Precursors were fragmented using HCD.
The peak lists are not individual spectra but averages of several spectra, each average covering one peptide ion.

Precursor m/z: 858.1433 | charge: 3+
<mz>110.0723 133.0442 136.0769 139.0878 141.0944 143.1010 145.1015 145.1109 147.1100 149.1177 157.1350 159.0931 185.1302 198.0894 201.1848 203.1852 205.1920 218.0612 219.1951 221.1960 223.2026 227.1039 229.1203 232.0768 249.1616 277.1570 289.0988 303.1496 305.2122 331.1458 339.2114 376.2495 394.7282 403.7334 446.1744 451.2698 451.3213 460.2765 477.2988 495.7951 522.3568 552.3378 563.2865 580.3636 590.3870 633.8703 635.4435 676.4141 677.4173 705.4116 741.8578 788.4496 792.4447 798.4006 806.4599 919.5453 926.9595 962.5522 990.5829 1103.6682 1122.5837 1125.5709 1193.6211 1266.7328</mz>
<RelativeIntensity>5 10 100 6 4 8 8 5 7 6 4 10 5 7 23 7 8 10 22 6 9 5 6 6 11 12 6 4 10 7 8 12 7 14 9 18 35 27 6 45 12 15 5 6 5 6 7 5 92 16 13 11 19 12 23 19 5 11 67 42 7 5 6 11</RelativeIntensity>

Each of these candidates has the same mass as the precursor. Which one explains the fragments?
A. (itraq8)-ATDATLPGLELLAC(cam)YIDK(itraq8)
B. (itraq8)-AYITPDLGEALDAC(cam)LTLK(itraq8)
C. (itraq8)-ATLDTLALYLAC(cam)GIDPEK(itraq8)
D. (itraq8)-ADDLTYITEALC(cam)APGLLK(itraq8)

It is C, (itraq8)-ATLDTLALYLAC(cam)GIDPEK(itraq8).

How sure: 99%
Ion assignments: y1 +K(itraq8) = 451.3213 | y2 +E = 580.3636 | y3 +P = 677.4173 | y3 2+ = 339.2114 | y4 +D = 792.4447 | y6 +GI = 962.5522 | y7 +C(cam) = 1122.5837 | y8 +A = 1193.6211 | b1 +(itraq8)-A = 376.2495 | b2 +T = 477.2988 | b3 +L = 590.3870 | b4 +D = 705.4116 | b5 +T = 806.4599 | b6 +L = 919.5453 | b7 +A = 990.5829 | b8 +L = 1103.6682 | b9 +Y = 1266.7328 | b5-H2O = 788.4496 | internal LA-CO = 157.1350 | internal LA = 185.1302 | internal C(cam)G = 218.0612 | internal PE = 227.1039 | internal LD = 229.1203 | internal AC(cam) = 232.0768 | internal LY-CO = 249.1616 | internal LY = 277.1570 | internal AC(cam)G = 289.0988 | internal C(cam)GI = 331.1458 | internal C(cam)GID = 446.1744 | immonium C(cam) = 133.0442 | immonium Y = 136.0769 | whole tag = 305.2122